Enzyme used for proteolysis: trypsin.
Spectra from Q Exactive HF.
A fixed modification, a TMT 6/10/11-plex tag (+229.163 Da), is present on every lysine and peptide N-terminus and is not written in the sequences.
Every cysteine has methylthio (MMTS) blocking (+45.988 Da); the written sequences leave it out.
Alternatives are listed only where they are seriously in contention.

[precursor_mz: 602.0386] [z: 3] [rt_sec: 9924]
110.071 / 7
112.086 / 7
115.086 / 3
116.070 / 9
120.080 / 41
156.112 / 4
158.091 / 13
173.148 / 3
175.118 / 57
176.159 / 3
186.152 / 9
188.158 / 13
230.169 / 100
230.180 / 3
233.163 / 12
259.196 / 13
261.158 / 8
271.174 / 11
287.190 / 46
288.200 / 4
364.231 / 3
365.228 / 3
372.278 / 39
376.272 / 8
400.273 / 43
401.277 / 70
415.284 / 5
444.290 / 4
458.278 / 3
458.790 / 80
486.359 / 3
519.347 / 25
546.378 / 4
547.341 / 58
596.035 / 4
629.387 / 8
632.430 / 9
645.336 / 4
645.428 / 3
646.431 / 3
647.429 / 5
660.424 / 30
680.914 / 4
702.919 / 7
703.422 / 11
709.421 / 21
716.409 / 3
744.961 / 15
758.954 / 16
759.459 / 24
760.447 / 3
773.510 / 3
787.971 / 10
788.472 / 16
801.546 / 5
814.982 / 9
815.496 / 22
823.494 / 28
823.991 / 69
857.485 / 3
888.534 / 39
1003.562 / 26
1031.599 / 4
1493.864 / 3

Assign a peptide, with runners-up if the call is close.
GLFIIDDKGVLR
Reliability: near certain

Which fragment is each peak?
imm R-NH3 (112.086), imm F (120.080), y1-NH3 (158.091), y1 (175.118), cleaved tag (230.169), int LF-CO (233.163), a1 (259.196), int LF (261.158), y2-NH3 (271.174), b1 (287.190), y2 (288.200), a2 (372.278), b2 (400.273), y5^2+ (401.277), int KG (415.284), y4 (444.290), y6^2+ (458.790), a3 (519.347), b3 (547.341), p-H2O^3+ (596.035), y9^2+ (629.387), a4 (632.430), int DDKG (645.336), b4 (660.424), b8^2+ (680.914), y10^2+ (702.919), y10^2+ iso1 (703.422), b9^2+ (709.421), b10^2+ (758.954), y11^2+ (759.459), b5 (773.510), y5 (801.546), b11^2+ (815.496), b6 (888.534), b7 (1003.562), y7 (1031.599)

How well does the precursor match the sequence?
Theory gives m/z 602.0414; the error is then -4.7 ppm.